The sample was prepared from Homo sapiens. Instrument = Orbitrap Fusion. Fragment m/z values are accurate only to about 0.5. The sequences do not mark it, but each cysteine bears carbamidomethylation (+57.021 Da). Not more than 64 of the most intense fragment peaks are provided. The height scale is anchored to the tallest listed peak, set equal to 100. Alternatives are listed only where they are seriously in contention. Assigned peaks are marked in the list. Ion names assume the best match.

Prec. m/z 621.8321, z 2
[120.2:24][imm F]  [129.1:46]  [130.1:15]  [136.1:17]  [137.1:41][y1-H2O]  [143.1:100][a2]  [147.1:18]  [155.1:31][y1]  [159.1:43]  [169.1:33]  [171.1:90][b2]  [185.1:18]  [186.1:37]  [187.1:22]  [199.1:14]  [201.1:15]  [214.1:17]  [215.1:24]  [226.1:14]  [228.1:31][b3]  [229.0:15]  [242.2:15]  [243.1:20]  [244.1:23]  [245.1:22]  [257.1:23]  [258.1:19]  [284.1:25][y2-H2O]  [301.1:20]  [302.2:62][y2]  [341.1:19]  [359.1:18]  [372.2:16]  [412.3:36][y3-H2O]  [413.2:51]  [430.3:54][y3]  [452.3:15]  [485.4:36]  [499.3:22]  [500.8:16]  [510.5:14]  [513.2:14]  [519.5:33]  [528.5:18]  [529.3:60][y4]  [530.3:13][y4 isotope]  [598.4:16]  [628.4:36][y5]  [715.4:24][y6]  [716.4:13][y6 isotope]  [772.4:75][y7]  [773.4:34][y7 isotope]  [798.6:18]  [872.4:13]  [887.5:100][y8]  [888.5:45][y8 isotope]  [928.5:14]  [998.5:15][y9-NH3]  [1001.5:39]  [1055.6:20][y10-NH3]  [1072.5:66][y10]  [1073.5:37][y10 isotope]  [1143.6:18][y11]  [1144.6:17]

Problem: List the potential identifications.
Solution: VAGQDGSVVQFK[+8.0142] - secure